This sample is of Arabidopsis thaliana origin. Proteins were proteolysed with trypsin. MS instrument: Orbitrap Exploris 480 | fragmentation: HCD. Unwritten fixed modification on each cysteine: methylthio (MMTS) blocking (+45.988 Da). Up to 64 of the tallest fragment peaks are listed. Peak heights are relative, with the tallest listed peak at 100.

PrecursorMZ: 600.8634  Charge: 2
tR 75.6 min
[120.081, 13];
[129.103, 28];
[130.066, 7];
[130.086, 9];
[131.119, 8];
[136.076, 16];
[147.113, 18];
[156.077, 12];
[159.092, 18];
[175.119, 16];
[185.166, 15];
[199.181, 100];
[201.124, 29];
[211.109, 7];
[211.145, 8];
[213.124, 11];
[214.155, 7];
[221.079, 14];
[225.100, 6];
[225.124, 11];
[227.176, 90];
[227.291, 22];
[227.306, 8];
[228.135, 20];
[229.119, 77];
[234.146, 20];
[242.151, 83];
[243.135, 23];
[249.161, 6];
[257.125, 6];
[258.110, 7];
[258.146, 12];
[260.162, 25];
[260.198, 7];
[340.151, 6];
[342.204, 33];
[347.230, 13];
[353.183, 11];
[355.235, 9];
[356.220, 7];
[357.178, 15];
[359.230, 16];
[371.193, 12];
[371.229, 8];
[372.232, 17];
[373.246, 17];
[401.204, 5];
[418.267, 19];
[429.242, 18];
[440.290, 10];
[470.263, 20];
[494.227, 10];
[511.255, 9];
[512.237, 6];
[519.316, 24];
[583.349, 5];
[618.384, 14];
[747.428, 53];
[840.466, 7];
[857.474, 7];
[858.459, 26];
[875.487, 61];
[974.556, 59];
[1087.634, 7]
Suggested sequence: LLVQEVTALSK
Certainty: 99%
Chemical formula: C54H97N13O17
Intensity explained: 61%
Neutral mass: 1199.712 Da
Stretches of unproven order: none
Peak annotations: 147.113 y1 +K | 234.146 y2 +S | 347.230 y3 +L | 418.267 y4 +A | 519.316 y5 +T | 260.162 y5²⁺ | 618.384 y6 +V | 747.428 y7 +E | 875.487 y8 +Q | 974.556 y9 +V | 1087.634 y10 +L | 227.176 b2 +LL | 583.349 b5 +VQE | 129.103 y1-H2O | 130.086 y1-NH3 | 857.474 y8-H2O | 858.459 y8-NH3 | 429.242 y8-H2O²⁺ | 199.181 a2 | 201.124 internal-VT | 211.109 internal-EV-H2O | 228.135 internal-VQ | 229.119 internal-EV | 258.110 internal-QE | 357.178 internal-VQE | 401.204 internal-EVTA | 470.263 internal-LVQE